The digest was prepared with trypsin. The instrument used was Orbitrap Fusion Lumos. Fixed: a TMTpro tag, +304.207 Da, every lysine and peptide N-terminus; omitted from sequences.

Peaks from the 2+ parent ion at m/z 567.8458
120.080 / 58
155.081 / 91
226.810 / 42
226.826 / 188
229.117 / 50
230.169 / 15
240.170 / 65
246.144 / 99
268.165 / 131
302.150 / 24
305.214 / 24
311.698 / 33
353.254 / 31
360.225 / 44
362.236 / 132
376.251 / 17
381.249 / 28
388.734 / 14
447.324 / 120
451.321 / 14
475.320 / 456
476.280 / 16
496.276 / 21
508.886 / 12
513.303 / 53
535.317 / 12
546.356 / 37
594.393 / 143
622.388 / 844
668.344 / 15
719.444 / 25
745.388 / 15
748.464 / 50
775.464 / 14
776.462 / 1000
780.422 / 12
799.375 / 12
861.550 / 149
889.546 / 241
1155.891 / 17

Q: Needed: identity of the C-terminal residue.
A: Asparagine, symbol N.

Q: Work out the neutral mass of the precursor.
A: 1133.677 Da, which is the difference m/z − 1.00728 multiplied by 2.

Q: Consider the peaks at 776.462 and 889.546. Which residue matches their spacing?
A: The two peaks differ by 113.084; this matches leucine or isoleucine (L/I), residue mass 113.084.

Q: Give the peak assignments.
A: 246.144 y2 | 513.303 y5 | 362.236 b1 | 475.320 b2 | 622.388 b3 | 719.444 b4 | 776.462 b5 | 889.546 b6 | 229.117 y2-NH3 | 496.276 y5-NH3 | 447.324 a2 | 594.393 a3 | 748.464 a5 | 861.550 a6 | 155.081 internal-PG | 268.165 internal-PGL | 302.150 internal-FPG | 381.249 internal-PGLL | 120.080 immonium F | 305.214 whole tag

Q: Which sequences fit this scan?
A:
1) GIFPGLLN [confident, 99%]